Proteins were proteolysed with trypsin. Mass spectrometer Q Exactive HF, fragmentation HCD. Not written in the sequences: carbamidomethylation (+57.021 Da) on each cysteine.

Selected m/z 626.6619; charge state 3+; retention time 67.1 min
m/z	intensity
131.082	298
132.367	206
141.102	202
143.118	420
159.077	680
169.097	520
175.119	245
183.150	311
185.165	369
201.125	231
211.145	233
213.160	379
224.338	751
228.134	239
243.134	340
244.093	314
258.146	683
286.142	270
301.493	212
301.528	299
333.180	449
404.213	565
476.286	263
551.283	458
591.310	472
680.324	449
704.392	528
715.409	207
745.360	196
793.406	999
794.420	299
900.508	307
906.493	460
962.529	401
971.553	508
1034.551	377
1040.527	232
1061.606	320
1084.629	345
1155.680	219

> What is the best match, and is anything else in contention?
SAVIGDAMVQILEFAGEK [99%]

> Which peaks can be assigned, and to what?
| m/z | ion |
|---|---|
| 131.08 | a2 |
| 159.08 | b2 |
| 244.09 | internal-GDA |
| 258.15 | b3 |
| 286.14 | internal-IGD |
| 333.18 | y3 |
| 404.21 | y4 |
| 551.28 | y5 |
| 680.32 | y6 |
| 745.36 | b8 |
| 793.41 | y7 |
| 906.49 | y8 |
| 1034.55 | y9 |

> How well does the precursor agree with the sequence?
The theoretical m/z is 626.6608, which gives an error of +1.8 ppm.

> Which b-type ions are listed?
b2, b3 and b8.

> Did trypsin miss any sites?
No missed cleavages.

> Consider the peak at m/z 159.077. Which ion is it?
At m/z 159.077 the ion is b2, which denotes the first 2 residues (SA), charge 1+.